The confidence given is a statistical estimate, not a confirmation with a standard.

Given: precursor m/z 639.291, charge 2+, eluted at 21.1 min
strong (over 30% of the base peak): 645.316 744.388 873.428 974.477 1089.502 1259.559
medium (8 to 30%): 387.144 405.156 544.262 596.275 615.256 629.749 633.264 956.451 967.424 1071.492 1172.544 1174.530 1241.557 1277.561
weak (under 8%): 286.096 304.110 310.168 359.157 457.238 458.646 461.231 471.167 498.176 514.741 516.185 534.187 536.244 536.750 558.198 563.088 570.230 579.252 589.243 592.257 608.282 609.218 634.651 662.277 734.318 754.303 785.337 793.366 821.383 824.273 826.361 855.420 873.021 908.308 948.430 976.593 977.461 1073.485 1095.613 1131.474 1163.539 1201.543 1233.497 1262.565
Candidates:
1. STDTEVTSFYK 99%
Modified residues: none | Calculated mass: 1276.5823 Da | Cleavages seen: 9 of 10 | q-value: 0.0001 | Protein match: Peptide hydrolase (PDIGIT_LOCUS4052, A0A9W4U9T4) | Organism: Periconia digitata
Peaks accounted for: b3-H2O+ = 286.10, b3+ = 304.11, y2+ = 310.17, b4-H2O+ = 387.14, b4+ = 405.16, y3+ = 457.24, b5-H2O+ = 516.19, y9-H2O++ = 536.24, y9-NH3++ = 536.75, y4+ = 544.26, b6-H2O+ = 615.26, b6+ = 633.26, y5+ = 645.32, b7+ = 734.32, y6+ = 744.39, y7-H2O+ = 855.42, y7+ = 873.43, y8-H2O+ = 956.45, y8+ = 974.48, y9-H2O+ = 1071.49, y9+ = 1089.50, b10+ = 1131.47, y10-H2O+ = 1172.54

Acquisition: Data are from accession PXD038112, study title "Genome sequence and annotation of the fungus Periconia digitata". Sample source (organism): Periconia digitata. Recorded for this sample: strain: Y3 (CNCM I-4278); material: mycelium. Peptides were produced with trypsin as the protease. The instrument was timsTOF Pro.